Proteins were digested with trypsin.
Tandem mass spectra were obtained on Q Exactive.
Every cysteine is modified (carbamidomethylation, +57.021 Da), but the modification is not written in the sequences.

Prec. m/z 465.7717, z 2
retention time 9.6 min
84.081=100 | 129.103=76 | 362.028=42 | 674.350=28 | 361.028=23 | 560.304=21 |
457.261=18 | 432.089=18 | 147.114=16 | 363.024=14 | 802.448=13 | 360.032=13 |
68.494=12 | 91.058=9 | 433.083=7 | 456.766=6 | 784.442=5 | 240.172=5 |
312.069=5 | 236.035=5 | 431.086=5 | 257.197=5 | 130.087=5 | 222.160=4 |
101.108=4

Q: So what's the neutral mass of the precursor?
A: Using (m/z − 1.00728) × 2, the mass is 929.529 Da.

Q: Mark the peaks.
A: 147.114 -> y1; 560.304 -> y5; 674.350 -> y6; 802.448 -> y7; 257.197 -> b2; 784.442 -> b7; 129.103 -> y1-H2O; 130.087 -> y1-NH3; 240.172 -> b2-NH3; 101.108 -> a1; 456.766 -> prec-H2O++; 457.261 -> prec-NH3++; 84.081 -> immonium K-NH3

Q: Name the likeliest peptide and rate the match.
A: KKNVEANK (0.99)

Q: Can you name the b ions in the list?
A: b2 and b7.